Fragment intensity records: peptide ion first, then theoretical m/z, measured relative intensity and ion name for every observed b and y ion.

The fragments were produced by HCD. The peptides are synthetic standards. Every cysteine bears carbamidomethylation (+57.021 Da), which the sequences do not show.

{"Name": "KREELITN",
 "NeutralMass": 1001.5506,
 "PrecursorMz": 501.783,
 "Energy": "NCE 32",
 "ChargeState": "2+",
 "moz": [133.061, 234.108, 328.690, 385.232, 435.756, 543.289, 656.373, 769.457, 870.504, 874.463],
 "height": [80, 100, 16, 12, 12, 25, 90, 96, 26, 5],
 "assignment": ["y1", "y2", "b5^2", "b6^2", "b7^2", "b4", "b5", "b6", "b7", "y7"]}

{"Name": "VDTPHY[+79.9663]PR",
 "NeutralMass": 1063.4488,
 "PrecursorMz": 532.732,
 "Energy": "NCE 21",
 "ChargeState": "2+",
 "moz": [175.119, 215.103, 272.172, 316.150, 326.634, 375.160, 425.684, 483.197, 515.201, 652.260, 749.313, 793.292, 850.361, 965.388],
 "height": [7, 13, 11, 14, 17, 70, 100, 22, 26, 4, 35, 11, 11, 3],
 "assignment": ["y1", "b2", "y2", "b3", "y4^2", "y5^2", "y6^2", "y7^2", "y3", "y4", "y5", "b6", "y6", "y7"]}

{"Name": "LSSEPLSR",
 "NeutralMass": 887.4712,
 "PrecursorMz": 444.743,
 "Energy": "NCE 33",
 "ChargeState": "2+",
 "moz": [175.119, 201.123, 236.648, 262.151, 375.235, 472.288, 514.251, 601.330, 688.362, 775.394],
 "height": [39, 21, 17, 10, 13, 100, 2, 12, 80, 76],
 "assignment": ["y1", "b2", "y4^2", "y2", "y3", "y4", "b5", "y5", "y6", "y7"]}

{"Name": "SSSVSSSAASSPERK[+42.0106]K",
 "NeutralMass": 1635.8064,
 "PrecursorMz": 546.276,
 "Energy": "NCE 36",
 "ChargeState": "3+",
 "moz": [147.113, 159.113, 175.071, 262.103, 317.218, 350.211, 361.172, 393.727, 437.243, 472.762, 473.319, 508.280, 551.796, 595.312, 602.362, 638.828, 688.362, 699.415, 731.878, 775.394, 786.447, 873.479, 944.516, 1015.553, 1102.585, 1189.617, 1276.649],
 "height": [5, 31, 31, 11, 4, 8, 1, 8, 8, 14, 7, 17, 23, 26, 2, 100, 19, 54, 23, 1, 32, 64, 44, 18, 13, 7, 8],
 "assignment": ["y1", "y2^2", "b2", "b3", "y2", "y5^2", "b4", "y6^2", "y7^2", "y8^2", "y3", "y9^2", "y10^2", "y11^2", "y4", "y12^2", "y13^2", "y5", "y14^2", "y15^2", "y6", "y7", "y8", "y9", "y10", "y11", "y12"]}